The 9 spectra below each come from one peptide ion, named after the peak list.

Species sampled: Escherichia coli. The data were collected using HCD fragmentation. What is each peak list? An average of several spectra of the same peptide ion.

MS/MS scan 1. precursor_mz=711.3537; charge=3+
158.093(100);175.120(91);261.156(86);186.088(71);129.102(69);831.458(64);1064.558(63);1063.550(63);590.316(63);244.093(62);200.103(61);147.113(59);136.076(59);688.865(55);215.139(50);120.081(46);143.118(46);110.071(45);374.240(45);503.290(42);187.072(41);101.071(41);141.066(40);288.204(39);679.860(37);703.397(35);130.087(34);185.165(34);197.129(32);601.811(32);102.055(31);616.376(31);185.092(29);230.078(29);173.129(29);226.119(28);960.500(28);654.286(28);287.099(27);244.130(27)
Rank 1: NANDGISVAQTTEGALSEINK
Confidence in the match: good, 90%
Calculated mass: 2131.0393 Da
Intensity explained: 43%
Bonds covered: 8 of 20
Order not shown by the fragments: N1-A2, N3-T12, G14-A15, S17-E18
Ions assigned: 158.09 a2, 261.16 y2, 186.09 b2, 129.10 y1-H2O, 831.46 y8, 590.32 y5, 147.11 y1, 374.24 y3, 101.07 Q immonium, 703.40 y6, 130.09 y1-NH3, 102.06 E immonium, 960.50 y9, 654.29 b7-H2O, 287.10 int(NDG), 244.13 y2-NH3

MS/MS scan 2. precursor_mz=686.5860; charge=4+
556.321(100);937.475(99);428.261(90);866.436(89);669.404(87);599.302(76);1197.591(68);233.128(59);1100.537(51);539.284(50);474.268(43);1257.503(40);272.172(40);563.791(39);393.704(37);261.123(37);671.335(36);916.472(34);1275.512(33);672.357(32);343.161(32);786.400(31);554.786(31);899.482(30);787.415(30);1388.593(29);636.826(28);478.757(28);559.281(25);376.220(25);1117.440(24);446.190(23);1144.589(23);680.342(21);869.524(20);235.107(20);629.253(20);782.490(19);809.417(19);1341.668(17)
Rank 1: NHGHIIN[Deamidated]IGSTAGSWPYAGGNVYGATK
Confidence in the match: good, 90%
Calculated mass: 2742.3150 Da
Intensity explained: 34%
Bonds covered: 10 of 26
Organism: Escherichia coli
Order not shown by the fragments: N1-H4, N7-W15, G20-V22, G24-K27
Ions assigned: 937.48 y10, 866.44 y9, 599.30 y12++, 1197.59 y12, 1100.54 y11, 539.28 y5, 672.36 b6, 559.28 b5, 376.22 y4, 446.19 b4, 809.42 y8

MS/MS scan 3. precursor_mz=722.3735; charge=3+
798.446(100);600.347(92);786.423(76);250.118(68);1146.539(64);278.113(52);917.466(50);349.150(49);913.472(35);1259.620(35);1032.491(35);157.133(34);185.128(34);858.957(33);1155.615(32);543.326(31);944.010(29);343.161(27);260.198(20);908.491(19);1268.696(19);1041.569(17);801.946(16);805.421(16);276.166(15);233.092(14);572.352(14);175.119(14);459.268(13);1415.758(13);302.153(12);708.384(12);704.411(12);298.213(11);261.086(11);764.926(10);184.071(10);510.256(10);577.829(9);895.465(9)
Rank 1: N[Deamidated]YAVGMLFLNKDPELAAAAR
Confidence in the match: firm, 99%
Calculated mass: 2164.0987 Da
Intensity explained: 33%
Bonds covered: 13 of 19
Organism: Escherichia coli
Order not shown by the fragments: N1-Y2, G5-M6, P13-E14
Ions assigned: 798.45 y8, 913.47 y9, 858.96 y16++, 1155.62 y11, 944.01 y18++, 908.49 y17++, 1268.70 y12, 1041.57 y10, 572.35 y6, 175.12 y1, 459.27 y5, 1415.76 y13, 302.15 int(GML), 708.38 y13++, 261.09 b2-H2O, 764.93 y14++, 895.47 y9-H2O

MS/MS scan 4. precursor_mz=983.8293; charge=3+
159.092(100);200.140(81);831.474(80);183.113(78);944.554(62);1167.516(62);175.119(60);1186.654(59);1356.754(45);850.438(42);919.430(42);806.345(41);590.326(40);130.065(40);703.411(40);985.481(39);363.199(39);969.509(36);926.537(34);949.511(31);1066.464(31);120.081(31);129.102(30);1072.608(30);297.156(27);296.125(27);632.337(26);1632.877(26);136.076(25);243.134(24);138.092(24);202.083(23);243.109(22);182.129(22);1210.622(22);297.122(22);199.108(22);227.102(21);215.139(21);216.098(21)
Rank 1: NRENYEIM[Oxidation]TPESIGLNQIQLNLTSR
Confidence in the match: firm, 99%
Calculated mass: 2948.4662 Da
Intensity explained: 50%
Bonds covered: 13 of 24
Organism: Escherichia coli
Order not shown by the fragments: N1-E6, P10-I13, G14-L15, N21-L22, T23-S24
Ions assigned: 831.47 y7, 944.55 y8, 1167.52 b9, 175.12 y1, 1186.65 y10, 1356.75 y12, 919.43 b7, 806.35 b6, 590.33 y5, 703.41 y6, 363.20 y3, 926.54 y8-H2O, 1066.46 b8, 1072.61 y9, 243.13 int(EI), 243.11 int(NQ), 199.11 int(TP), 227.10 int(PE), 215.14 int(LT)

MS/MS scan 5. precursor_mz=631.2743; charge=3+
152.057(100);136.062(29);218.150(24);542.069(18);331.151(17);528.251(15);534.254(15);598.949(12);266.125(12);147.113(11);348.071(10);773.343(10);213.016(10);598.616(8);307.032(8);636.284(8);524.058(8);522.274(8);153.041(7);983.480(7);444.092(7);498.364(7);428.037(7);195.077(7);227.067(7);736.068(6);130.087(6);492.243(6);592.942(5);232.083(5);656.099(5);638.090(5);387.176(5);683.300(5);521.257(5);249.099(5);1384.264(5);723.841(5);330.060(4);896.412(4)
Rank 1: NPHQH[Phospho]QSPLHDSSEAK
Confidence in the match: good, 90%
Calculated mass: 1890.8010 Da
Intensity explained: 28%
Bonds covered: 6 of 15
Organism: Escherichia coli
Order not shown by the fragments: N1-S7, P8-L9, S12-E14
Ions assigned: 218.15 y2, 331.15 b3-H2O, 598.95 precursor-H3PO4+++ isotope, 147.11 y1, 773.34 y7, 598.62 precursor-H3PO4+++, 636.28 y6, 983.48 y9, 195.08 b2-NH3, 130.09 y1-NH3, 492.24 y9++, 387.18 y7++, 521.26 y5

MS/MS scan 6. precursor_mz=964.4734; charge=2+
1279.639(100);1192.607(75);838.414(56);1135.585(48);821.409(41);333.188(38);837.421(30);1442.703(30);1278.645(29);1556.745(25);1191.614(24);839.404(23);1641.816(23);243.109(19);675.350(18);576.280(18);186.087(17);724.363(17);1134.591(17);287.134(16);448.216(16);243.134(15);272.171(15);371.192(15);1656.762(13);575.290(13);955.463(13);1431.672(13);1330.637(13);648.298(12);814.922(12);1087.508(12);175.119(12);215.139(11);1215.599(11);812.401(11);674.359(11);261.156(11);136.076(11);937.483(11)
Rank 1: NATPITN[Deamidated]KFTN[Deamidated]TSGFANK
Confidence in the match: firm, 98%
Calculated mass: 1926.9323 Da
Intensity explained: 22%
Bonds covered: 8 of 17
Organism: Escherichia coli
Order not shown by the fragments: N1-A2, P4-I5, F9-N11, T12-A16, N17-K18
Ions assigned: 821.41 y15++, 1641.82 y15, 186.09 b2, 724.36 y7, 287.13 b3, 955.46 precursor-H2O++, 1431.67 y13, 1330.64 y12, 1087.51 y10, 1215.60 y11, 812.40 y15-H2O++, 261.16 y2

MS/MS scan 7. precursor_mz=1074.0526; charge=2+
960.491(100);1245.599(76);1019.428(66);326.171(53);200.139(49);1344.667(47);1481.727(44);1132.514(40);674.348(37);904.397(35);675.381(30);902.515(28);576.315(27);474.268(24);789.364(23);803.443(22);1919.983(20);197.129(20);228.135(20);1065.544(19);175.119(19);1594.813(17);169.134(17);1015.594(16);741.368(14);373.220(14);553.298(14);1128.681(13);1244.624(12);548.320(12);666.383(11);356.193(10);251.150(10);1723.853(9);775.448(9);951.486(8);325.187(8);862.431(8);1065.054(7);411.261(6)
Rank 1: NIPVELHVLLN[Deamidated]DDAETPTR
Confidence in the match: firm, 99%
Calculated mass: 2146.0906 Da
Intensity explained: 95%
Bonds covered: 14 of 18
Organism: Escherichia coli
Order not shown by the fragments: N1-I2, A14-E15, P17-T18
Ions assigned: 960.49 y17++, 1245.60 y11, 1019.43 y9, 326.17 int(PVE), 200.14 a2, 1344.67 y12, 1481.73 y13, 1132.51 y10, 674.35 y6, 904.40 y8, 675.38 int(PVELHV), 902.52 b8, 576.32 int(PVELH), 474.27 y4, 803.44 b7, 1919.98 y17, 197.13 int(PV), 228.14 b2, 1065.54 precursor-NH3++, 175.12 y1, 1594.81 y14, 169.13 int(PV-CO), 1015.59 b9, 741.37 y13++, 373.22 y3, 553.30 b5, 1128.68 b10, 666.38 b6, 356.19 y3-NH3, 251.15 int(LH), 1723.85 y15, 775.45 a7, 951.49 y17-H2O++, 325.19 b3, 862.43 y15++, 1065.05 precursor-H2O++

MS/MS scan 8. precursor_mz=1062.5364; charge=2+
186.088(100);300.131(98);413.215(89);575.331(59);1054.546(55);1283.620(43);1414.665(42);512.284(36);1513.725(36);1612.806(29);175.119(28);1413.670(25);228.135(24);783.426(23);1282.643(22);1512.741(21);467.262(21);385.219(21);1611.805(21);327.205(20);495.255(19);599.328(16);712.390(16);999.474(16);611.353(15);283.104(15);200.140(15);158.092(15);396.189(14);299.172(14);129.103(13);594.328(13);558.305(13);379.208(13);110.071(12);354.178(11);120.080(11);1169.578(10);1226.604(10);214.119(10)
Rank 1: NANLVVVMGGN[Deamidated]AAEAHPVGFR
Confidence in the match: firm, 99%
Calculated mass: 2123.0582 Da
Intensity explained: 84%
Bonds covered: 15 of 20
Organism: Escherichia coli
Order not shown by the fragments: N1-A2, A12-E14, P17-V18, G19-F20
Ions assigned: 186.09 b2, 300.13 b3, 413.22 b4, 575.33 y5, 1054.55 y10, 1283.62 y13, 1414.67 y14, 512.28 b5, 1513.73 y15, 1612.81 y16, 175.12 y1, 228.14 int(NL), 783.43 y7, 385.22 a4, 327.21 int(NLV), 495.26 b5-NH3, 712.39 y6, 611.35 b6, 283.10 b3-NH3, 200.14 int(NL-CO), 158.09 a2, 396.19 b4-NH3, 299.17 int(ANL), 594.33 b6-NH3, 558.31 y5-NH3, 379.21 y3, 110.07 H immonium, 120.08 F immonium, 1169.58 y11, 1226.60 y12

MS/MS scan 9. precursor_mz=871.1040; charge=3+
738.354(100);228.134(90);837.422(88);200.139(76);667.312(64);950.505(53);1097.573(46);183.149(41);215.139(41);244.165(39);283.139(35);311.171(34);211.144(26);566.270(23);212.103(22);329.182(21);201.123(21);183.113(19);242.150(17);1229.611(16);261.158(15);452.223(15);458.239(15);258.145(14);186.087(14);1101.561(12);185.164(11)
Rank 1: NLTFN[Deamidated]GKPIDPNAMFLVATNNYR
Confidence in the match: good, 85%
Calculated mass: 2610.2901 Da
Intensity explained: 86%
Bonds covered: 10 of 22
Organism: Escherichia coli
Order not shown by the fragments: N1-L2, F4-D10, P11-M14, N21-R23
Ions assigned: 738.35 y6, 228.13 b2, 837.42 y7, 200.14 a2, 667.31 y5, 950.51 y8, 1097.57 y9, 183.15 int(PI-CO), 215.14 int(LT), 283.14 int(PNA), 311.17 b3-H2O, 211.14 int(PI), 566.27 y4, 212.10 int(PN), 329.18 b3, 261.16 int(FL), 452.22 y3, 458.24 b4-H2O, 186.09 int(NA), 1101.56 b10